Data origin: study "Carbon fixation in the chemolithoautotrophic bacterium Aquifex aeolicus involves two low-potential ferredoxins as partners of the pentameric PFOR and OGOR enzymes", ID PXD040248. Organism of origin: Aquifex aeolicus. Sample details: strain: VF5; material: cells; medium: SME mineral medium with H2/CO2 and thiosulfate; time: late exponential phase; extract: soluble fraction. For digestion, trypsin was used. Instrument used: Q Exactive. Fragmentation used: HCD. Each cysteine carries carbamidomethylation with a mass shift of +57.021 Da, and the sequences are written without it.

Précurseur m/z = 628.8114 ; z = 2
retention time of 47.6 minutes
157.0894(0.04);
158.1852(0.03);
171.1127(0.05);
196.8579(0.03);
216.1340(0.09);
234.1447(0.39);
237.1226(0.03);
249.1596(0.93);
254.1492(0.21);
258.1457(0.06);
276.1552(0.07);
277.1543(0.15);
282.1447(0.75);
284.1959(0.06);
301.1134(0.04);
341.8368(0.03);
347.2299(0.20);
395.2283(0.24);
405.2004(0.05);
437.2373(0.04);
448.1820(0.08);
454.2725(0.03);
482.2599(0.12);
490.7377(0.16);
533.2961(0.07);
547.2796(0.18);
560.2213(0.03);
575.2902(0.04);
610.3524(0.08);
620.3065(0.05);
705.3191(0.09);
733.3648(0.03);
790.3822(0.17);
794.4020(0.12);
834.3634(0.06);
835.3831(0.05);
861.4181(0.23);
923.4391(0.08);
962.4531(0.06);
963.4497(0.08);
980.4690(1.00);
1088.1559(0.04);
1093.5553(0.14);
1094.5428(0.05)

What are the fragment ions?
276.1552 y2; 405.2004 y3; 533.2961 y4; 794.4020 y6; 923.4391 y7; 980.4690 y8; 490.7377 y8^2; 1093.5553 y9; 547.2796 y9^2; 277.1543 b2; 258.1457 y2-H2O; 962.4531 y8-H2O; 963.4497 b8-H2O; 249.1596 a2; 171.1127 int. LG; 301.1134 int. GEN; 448.1820 int. GENF

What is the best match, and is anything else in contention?
YLGENFKEEK
Certainty: 99%
Other possibilities: none

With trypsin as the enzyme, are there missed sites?
Yes, 1; the enzyme did not cut after K7.

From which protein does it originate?
NADH dehydrogenase I chain G (nuoG, O66748), residues 573 to 582.

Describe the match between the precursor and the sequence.
m/z calculated: 628.8115. Resulting error: -0.2 ppm.